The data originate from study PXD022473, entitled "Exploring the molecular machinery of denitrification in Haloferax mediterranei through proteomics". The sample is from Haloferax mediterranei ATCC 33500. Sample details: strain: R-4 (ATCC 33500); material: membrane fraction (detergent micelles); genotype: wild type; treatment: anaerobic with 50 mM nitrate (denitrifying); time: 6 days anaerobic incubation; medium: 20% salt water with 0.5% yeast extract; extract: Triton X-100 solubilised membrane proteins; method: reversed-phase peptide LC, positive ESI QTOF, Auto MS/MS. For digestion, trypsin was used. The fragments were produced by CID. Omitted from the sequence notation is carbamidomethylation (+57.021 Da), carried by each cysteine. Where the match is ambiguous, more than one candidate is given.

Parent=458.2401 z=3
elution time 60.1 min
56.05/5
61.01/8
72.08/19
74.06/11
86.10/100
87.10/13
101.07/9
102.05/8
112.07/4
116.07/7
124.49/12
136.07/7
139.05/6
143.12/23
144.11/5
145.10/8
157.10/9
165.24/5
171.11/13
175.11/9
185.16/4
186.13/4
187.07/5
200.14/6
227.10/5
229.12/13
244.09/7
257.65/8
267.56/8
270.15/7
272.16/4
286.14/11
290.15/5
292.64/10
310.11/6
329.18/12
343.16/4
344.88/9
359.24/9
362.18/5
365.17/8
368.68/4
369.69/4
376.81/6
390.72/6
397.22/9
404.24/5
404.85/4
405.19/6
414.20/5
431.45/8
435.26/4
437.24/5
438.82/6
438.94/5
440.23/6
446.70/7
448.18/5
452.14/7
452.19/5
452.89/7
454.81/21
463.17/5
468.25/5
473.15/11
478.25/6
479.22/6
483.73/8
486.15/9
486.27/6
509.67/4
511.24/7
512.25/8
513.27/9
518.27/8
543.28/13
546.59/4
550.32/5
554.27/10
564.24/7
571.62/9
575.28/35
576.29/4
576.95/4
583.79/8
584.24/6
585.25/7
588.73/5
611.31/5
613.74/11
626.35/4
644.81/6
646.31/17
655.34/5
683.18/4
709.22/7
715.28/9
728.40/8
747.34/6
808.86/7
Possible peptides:
1) GLVDAGLTAGDIDR | 99%
Mods: none | Formula: C57H97N17O22 | Monoisotopic mass: 1371.6994 Da | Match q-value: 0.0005 | Taxon: Haloferax mediterranei | Measured neutral mass: 1371.698 Da
Explained peaks: 290.15 y(2) | 518.27 y(4) | 575.28 y(5) | 646.31 y(6) | 171.11 b(2) | 513.27 b(6) | 626.35 b(7) | 365.17 y(7)-H2O++ | 543.28 y(11)-H2O++ | 143.12 a(2) | 244.09 internal DAG | 72.08 imm(V) | 86.10 imm(L/I)